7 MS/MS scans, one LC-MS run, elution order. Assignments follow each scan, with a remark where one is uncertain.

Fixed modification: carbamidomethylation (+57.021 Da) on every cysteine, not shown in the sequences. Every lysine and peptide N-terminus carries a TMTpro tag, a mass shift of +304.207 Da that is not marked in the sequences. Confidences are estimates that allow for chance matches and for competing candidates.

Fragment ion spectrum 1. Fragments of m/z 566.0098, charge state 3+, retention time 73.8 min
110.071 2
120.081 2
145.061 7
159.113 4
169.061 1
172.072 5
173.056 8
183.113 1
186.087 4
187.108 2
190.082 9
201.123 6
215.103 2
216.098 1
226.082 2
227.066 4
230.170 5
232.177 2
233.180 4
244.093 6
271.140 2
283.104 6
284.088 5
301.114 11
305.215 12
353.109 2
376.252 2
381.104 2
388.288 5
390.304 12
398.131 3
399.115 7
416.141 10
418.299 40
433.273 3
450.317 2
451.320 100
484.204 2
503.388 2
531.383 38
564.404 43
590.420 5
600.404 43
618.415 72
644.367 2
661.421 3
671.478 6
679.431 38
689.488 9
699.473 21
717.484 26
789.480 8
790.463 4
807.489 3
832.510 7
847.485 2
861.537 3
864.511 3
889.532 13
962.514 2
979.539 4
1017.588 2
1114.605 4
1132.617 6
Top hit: ILSVN(+0.98)GQDLK
Match confidence: 0.99
Alternative assignments: none found
Assignments:
110.071 2 unassigned
120.081 2 unassigned
145.061 7 N(+0.98)G-CO internal
159.113 4 SV-CO internal
169.061 1 unassigned
172.072 5 unassigned
173.056 8 N(+0.98)G internal
183.113 1 LS-H2O internal
186.087 4 GQ internal
187.108 2 SV internal
190.082 9 unassigned
201.123 6 LS internal
215.103 2 VN(+0.98) internal
216.098 1 QD-CO internal
226.082 2 unassigned
227.066 4 unassigned
230.170 5 unassigned
232.177 2 unassigned
233.180 4 unassigned
244.093 6 QD internal
271.140 2 unassigned
283.104 6 unassigned
284.088 5 unassigned
301.114 11 N(+0.98)GQ internal
305.215 12 cleaved tag
353.109 2 unassigned
376.252 2 unassigned
381.104 2 unassigned
388.288 5 unassigned
390.304 12 a1
398.131 3 unassigned
399.115 7 unassigned
416.141 10 N(+0.98)GQD internal
418.299 40 b1
433.273 3 unassigned
450.317 2 unassigned
451.320 100 y1
484.204 2 unassigned
503.388 2 a2
531.383 38 b2
564.404 43 y2
590.420 5 a3
600.404 43 b3-H2O
618.415 72 b3
644.367 2 unassigned
661.421 3 y3-H2O
671.478 6 unassigned
679.431 38 y3
689.488 9 a4
699.473 21 b4-H2O
717.484 26 b4
789.480 8 y4-H2O
790.463 4 y4-NH3
807.489 3 y4
832.510 7 b5
847.485 2 y5-NH3
861.537 3 a6
864.511 3 y5
889.532 13 b6
962.514 2 y6-NH3
979.539 4 y6
1017.588 2 b7
1114.605 4 b8-H2O
1132.617 6 b8

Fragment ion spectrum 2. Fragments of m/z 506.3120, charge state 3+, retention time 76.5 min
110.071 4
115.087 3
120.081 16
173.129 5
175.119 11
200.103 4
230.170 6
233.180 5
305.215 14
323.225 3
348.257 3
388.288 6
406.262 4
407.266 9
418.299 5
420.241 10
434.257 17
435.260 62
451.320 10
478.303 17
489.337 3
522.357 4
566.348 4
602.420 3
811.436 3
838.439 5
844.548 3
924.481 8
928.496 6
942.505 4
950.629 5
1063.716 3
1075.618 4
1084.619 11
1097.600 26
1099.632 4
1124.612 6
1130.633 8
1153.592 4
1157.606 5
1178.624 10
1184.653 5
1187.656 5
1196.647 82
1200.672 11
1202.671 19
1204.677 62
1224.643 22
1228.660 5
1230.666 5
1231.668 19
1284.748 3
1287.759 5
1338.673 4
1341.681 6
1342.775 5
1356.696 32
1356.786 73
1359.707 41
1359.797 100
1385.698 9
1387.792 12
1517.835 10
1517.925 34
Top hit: IALLEEAK and a sodium ion in place of a proton (+21.982 Da), position not fixed by the fragments
Match confidence: 0.35
Alternative assignments: none of these (confidence 0.65)
Assignments:
110.071 4 unassigned
115.087 3 unassigned
120.081 16 unassigned
173.129 5 unassigned
175.119 11 unassigned
200.103 4 unassigned
230.170 6 unassigned
233.180 5 unassigned
305.215 14 cleaved tag
323.225 3 unassigned
348.257 3 unassigned
388.288 6 unassigned
406.262 4 unassigned
407.266 9 unassigned
418.299 5 b1
420.241 10 unassigned
434.257 17 unassigned
435.260 62 unassigned
451.320 10 y1
478.303 17 unassigned
489.337 3 b2
522.357 4 y2
566.348 4 unassigned
602.420 3 b3
811.436 3 unassigned
838.439 5 unassigned
844.548 3 b5
924.481 8 unassigned
928.496 6 unassigned
942.505 4 unassigned
950.629 5 unassigned
1063.716 3 unassigned
1075.618 4 unassigned
1084.619 11 unassigned
1097.600 26 unassigned
1099.632 4 y7
1124.612 6 unassigned
1130.633 8 unassigned
1153.592 4 unassigned
1157.606 5 unassigned
1178.624 10 unassigned
1184.653 5 unassigned
1187.656 5 unassigned
1196.647 82 unassigned
1200.672 11 unassigned
1202.671 19 unassigned
1204.677 62 unassigned
1224.643 22 unassigned
1228.660 5 unassigned
1230.666 5 unassigned
1231.668 19 unassigned
1284.748 3 unassigned
1287.759 5 unassigned
1338.673 4 unassigned
1341.681 6 unassigned
1342.775 5 unassigned
1356.696 32 unassigned
1356.786 73 unassigned
1359.707 41 unassigned
1359.797 100 unassigned
1385.698 9 unassigned
1387.792 12 unassigned
1517.835 10 unassigned
1517.925 34 unassigned

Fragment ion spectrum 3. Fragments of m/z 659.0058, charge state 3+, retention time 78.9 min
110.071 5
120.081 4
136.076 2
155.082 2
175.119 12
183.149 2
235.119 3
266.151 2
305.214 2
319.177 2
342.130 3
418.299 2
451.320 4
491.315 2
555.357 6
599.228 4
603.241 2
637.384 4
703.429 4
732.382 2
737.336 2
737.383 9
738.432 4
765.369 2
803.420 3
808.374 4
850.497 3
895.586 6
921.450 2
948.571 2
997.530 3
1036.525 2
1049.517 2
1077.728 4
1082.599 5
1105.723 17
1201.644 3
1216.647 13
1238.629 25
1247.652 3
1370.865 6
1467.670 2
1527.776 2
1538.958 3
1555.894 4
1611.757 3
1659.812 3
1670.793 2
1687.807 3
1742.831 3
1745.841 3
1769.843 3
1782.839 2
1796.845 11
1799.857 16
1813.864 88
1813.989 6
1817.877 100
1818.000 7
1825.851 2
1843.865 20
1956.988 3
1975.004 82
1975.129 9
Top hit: SVMDATQIAGLNCLR and a sodium ion in place of a proton (+21.982 Da), position not fixed by the fragments
Match confidence: 0.40
Alternative assignments: none of these (confidence 0.60)
Assignments:
110.071 5 unassigned
120.081 4 unassigned
136.076 2 unassigned
155.082 2 unassigned
175.119 12 y1
183.149 2 unassigned
235.119 3 unassigned
266.151 2 unassigned
305.214 2 cleaved tag
319.177 2 unassigned
342.130 3 unassigned
418.299 2 unassigned
451.320 4 unassigned
491.315 2 b2
555.357 6 unassigned
599.228 4 unassigned
603.241 2 unassigned
637.384 4 unassigned
703.429 4 unassigned
732.382 2 y6
737.336 2 unassigned
737.383 9 unassigned
738.432 4 unassigned
765.369 2 unassigned
803.420 3 y7
808.374 4 unassigned
850.497 3 unassigned
895.586 6 unassigned
921.450 2 unassigned
948.571 2 unassigned
997.530 3 unassigned
1036.525 2 unassigned
1049.517 2 unassigned
1077.728 4 unassigned
1082.599 5 unassigned
1105.723 17 unassigned
1201.644 3 unassigned
1216.647 13 y11
1238.629 25 unassigned
1247.652 3 unassigned
1370.865 6 unassigned
1467.670 2 y13-NH3
1527.776 2 b12
1538.958 3 unassigned
1555.894 4 unassigned
1611.757 3 unassigned
1659.812 3 a13
1670.793 2 b13-NH3
1687.807 3 b13
1742.831 3 unassigned
1745.841 3 unassigned
1769.843 3 unassigned
1782.839 2 unassigned
1796.845 11 unassigned
1799.857 16 unassigned
1813.864 88 unassigned
1813.989 6 unassigned
1817.877 100 unassigned
1818.000 7 unassigned
1825.851 2 unassigned
1843.865 20 unassigned
1956.988 3 unassigned
1975.004 82 parent
1975.129 9 unassigned

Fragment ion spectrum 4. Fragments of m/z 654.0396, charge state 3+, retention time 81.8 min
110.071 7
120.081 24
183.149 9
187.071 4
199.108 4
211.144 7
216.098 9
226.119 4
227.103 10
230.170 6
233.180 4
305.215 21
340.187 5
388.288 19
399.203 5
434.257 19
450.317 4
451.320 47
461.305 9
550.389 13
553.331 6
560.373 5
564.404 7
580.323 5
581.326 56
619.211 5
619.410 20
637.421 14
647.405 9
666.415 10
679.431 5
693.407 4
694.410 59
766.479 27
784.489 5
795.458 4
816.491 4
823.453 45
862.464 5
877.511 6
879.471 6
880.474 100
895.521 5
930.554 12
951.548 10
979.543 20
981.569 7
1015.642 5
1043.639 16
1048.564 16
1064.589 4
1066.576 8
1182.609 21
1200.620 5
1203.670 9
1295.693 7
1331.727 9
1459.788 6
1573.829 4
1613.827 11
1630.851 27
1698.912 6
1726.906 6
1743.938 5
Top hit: none found

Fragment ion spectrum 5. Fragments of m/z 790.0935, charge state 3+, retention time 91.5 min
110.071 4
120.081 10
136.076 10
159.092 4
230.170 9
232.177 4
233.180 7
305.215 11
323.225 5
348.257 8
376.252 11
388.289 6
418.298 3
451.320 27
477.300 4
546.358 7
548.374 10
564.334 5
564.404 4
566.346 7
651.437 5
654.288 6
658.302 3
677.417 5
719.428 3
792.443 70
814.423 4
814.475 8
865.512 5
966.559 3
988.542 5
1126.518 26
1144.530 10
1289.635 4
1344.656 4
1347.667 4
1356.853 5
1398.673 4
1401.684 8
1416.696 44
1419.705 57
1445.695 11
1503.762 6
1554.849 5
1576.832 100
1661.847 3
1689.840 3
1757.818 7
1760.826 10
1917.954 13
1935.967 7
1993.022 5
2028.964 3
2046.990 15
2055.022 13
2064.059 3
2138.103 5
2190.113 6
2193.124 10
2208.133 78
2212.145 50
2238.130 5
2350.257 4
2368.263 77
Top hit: ATSIDPNTYITWIDK plus a sodium ion in place of a proton (+21.982 Da), site not determined
Match confidence: 0.40
Alternative assignments: none of these (confidence 0.60)
Assignments:
110.071 4 unassigned
120.081 10 unassigned
136.076 10 imm(Y)
159.092 4 imm(W)
230.170 9 unassigned
232.177 4 unassigned
233.180 7 unassigned
305.215 11 cleaved tag
323.225 5 unassigned
348.257 8 a1
376.252 11 b1
388.289 6 unassigned
418.298 3 unassigned
451.320 27 y1
477.300 4 b2
546.358 7 unassigned
548.374 10 unassigned
564.334 5 b3
564.404 4 unassigned
566.346 7 y2
651.437 5 unassigned
654.288 6 unassigned
658.302 3 unassigned
677.417 5 b4
719.428 3 unassigned
792.443 70 unassigned
814.423 4 b5
814.475 8 unassigned
865.512 5 y4
966.559 3 y5
988.542 5 unassigned
1126.518 26 unassigned
1144.530 10 unassigned
1289.635 4 b9
1344.656 4 unassigned
1347.667 4 unassigned
1356.853 5 unassigned
1398.673 4 unassigned
1401.684 8 unassigned
1416.696 44 unassigned
1419.705 57 unassigned
1445.695 11 unassigned
1503.762 6 b11
1554.849 5 y10
1576.832 100 unassigned
1661.847 3 a12
1689.840 3 b12
1757.818 7 unassigned
1760.826 10 unassigned
1917.954 13 b14
1935.967 7 unassigned
1993.022 5 y14
2028.964 3 unassigned
2046.990 15 unassigned
2055.022 13 unassigned
2064.059 3 unassigned
2138.103 5 unassigned
2190.113 6 unassigned
2193.124 10 unassigned
2208.133 78 unassigned
2212.145 50 unassigned
2238.130 5 unassigned
2350.257 4 unassigned
2368.263 77 parent

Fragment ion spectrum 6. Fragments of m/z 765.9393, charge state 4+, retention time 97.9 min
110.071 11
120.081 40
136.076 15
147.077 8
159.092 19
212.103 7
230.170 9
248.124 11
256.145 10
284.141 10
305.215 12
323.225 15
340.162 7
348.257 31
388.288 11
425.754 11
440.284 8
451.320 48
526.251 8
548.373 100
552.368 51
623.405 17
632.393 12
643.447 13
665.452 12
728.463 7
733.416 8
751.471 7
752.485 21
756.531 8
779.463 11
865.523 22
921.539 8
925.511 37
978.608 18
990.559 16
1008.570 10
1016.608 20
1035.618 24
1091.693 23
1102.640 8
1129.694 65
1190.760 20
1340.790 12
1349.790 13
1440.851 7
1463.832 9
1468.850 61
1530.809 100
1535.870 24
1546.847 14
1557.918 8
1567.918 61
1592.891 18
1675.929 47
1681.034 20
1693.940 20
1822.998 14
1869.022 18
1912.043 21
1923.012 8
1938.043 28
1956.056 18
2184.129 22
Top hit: NVPLHILVCNAGTFALPWSLTK via the M+1 peak
Match confidence: 0.99
Alternative assignments: none found
Assignments:
110.071 11 imm(H)
120.081 40 imm(F)
136.076 15 unassigned
147.077 8 unassigned
159.092 19 imm(W)
212.103 7 unassigned
230.170 9 unassigned
248.124 11 unassigned
256.145 10 unassigned
284.141 10 unassigned
305.215 12 cleaved tag
323.225 15 unassigned
340.162 7 unassigned
348.257 31 unassigned
388.288 11 unassigned
425.754 11 unassigned
440.284 8 unassigned
451.320 48 y1
526.251 8 unassigned
548.373 100 unassigned
552.368 51 y2
623.405 17 unassigned
632.393 12 unassigned
643.447 13 unassigned
665.452 12 y3
728.463 7 b4
733.416 8 unassigned
751.471 7 unassigned
752.485 21 y4
756.531 8 unassigned
779.463 11 unassigned
865.523 22 b5
921.539 8 y5-NH3
925.511 37 unassigned
978.608 18 b6
990.559 16 unassigned
1008.570 10 unassigned
1016.608 20 unassigned
1035.618 24 y6
1091.693 23 b7
1102.640 8 unassigned
1129.694 65 unassigned
1190.760 20 b8
1340.790 12 unassigned
1349.790 13 y9-NH3
1440.851 7 unassigned
1463.832 9 unassigned
1468.850 61 unassigned
1530.809 100 unassigned
1535.870 24 b11
1546.847 14 unassigned
1557.918 8 unassigned
1567.918 61 unassigned
1592.891 18 b12
1675.929 47 b13-H2O
1681.034 20 unassigned
1693.940 20 b13
1822.998 14 b14-H2O
1869.022 18 unassigned
1912.043 21 b15
1923.012 8 unassigned
1938.043 28 unassigned
1956.056 18 unassigned
2184.129 22 unassigned

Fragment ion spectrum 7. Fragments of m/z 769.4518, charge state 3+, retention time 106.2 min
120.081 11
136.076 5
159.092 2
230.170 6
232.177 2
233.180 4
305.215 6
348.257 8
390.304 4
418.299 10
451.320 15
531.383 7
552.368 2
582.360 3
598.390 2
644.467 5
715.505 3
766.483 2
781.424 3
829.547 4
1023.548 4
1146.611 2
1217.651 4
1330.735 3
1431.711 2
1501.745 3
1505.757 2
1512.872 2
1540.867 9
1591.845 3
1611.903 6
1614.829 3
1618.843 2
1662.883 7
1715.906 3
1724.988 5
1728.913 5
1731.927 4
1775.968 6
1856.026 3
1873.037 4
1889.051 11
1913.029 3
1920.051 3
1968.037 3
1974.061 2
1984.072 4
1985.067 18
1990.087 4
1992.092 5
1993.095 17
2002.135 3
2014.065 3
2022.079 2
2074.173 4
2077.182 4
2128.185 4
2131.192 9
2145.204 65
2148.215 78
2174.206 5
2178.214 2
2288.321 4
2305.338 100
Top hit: ILLANFLAQTEALMK with a sodium ion in place of a proton (+21.982 Da); the site is not settled
Match confidence: 0.90
Alternative assignments: none found
Assignments:
120.081 11 imm(F)
136.076 5 unassigned
159.092 2 unassigned
230.170 6 unassigned
232.177 2 unassigned
233.180 4 unassigned
305.215 6 cleaved tag
348.257 8 unassigned
390.304 4 a1
418.299 10 b1
451.320 15 y1
531.383 7 b2
552.368 2 unassigned
582.360 3 y2
598.390 2 unassigned
644.467 5 b3
715.505 3 b4
766.483 2 y4
781.424 3 unassigned
829.547 4 b5
1023.548 4 unassigned
1146.611 2 y7
1217.651 4 y8
1330.735 3 y9
1431.711 2 unassigned
1501.745 3 unassigned
1505.757 2 unassigned
1512.872 2 a11
1540.867 9 b11
1591.845 3 y11
1611.903 6 b12
1614.829 3 unassigned
1618.843 2 unassigned
1662.883 7 y12
1715.906 3 unassigned
1724.988 5 b13
1728.913 5 unassigned
1731.927 4 unassigned
1775.968 6 y13
1856.026 3 b14
1873.037 4 unassigned
1889.051 11 y14
1913.029 3 unassigned
1920.051 3 unassigned
1968.037 3 unassigned
1974.061 2 unassigned
1984.072 4 unassigned
1985.067 18 unassigned
1990.087 4 unassigned
1992.092 5 unassigned
1993.095 17 unassigned
2002.135 3 unassigned
2014.065 3 unassigned
2022.079 2 unassigned
2074.173 4 unassigned
2077.182 4 unassigned
2128.185 4 unassigned
2131.192 9 unassigned
2145.204 65 unassigned
2148.215 78 unassigned
2174.206 5 unassigned
2178.214 2 unassigned
2288.321 4 unassigned
2305.338 100 unassigned

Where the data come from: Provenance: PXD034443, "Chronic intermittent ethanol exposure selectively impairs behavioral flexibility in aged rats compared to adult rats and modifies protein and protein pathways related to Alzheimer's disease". This sample is of Rattus norvegicus origin. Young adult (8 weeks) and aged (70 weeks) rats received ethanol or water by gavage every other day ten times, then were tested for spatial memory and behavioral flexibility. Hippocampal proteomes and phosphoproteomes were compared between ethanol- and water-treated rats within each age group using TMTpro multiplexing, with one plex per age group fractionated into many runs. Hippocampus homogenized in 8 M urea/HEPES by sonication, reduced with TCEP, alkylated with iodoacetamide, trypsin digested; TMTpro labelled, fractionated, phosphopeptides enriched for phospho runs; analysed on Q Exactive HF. Recorded for this sample: material: hippocampus; time: aged (70 weeks old at start); tmt mix: ethanol gavage and water gavage rats; fraction: 7. Proteins were cut into peptides with trypsin. MS used: Q Exactive HF.